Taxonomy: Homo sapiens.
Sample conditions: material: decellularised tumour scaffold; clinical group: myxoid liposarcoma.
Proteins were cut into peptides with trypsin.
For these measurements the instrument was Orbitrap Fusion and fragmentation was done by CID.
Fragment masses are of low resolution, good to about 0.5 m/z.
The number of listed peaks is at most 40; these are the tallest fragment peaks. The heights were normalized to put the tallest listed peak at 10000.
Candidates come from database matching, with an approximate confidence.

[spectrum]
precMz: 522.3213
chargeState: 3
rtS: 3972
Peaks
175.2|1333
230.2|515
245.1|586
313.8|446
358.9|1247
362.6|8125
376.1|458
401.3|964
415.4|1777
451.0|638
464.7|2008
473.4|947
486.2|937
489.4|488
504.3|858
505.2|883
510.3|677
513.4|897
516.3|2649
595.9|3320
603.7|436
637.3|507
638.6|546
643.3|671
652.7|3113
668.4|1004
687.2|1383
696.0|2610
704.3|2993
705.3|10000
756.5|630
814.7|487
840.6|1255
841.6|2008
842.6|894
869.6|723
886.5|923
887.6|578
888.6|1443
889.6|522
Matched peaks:
m/z 175.2: y1 +R
m/z 637.3: y5
m/z 358.9: b2^2 +(+229.16)-EK(+229.16)
m/z 415.4: b3^2 +L
m/z 464.7: b4^2 +V
m/z 595.9: b6^2 +DF
m/z 652.7: b7^2 +L
m/z 696.0: b8^2 +S
m/z 245.1: y2-NH3
m/z 504.3: y4-H2O
m/z 505.2: y4-NH3
m/z 513.4: b5-H2O^2
m/z 687.2: b8-H2O^2
m/z 516.3: precursor-H2O^3
Candidate: (+229.16)-EK(+229.16)LVDFLSR
ID confidence: 99%
Next best: n/a
Mods: a TMT 6/10/11-plex tag on the N-terminus and a TMT 6/10/11-plex tag on K2
Monoisotopic mass: 1563.9390 Da
Error: +1.9 ppm
Matched intensity: 37%
Bond coverage: 6 of 8
Source protein: Collagen alpha-3(VI) chain (COL6A3, P12111)
Species: Homo sapiens
Order taken from the database: E1-K2, D5-F6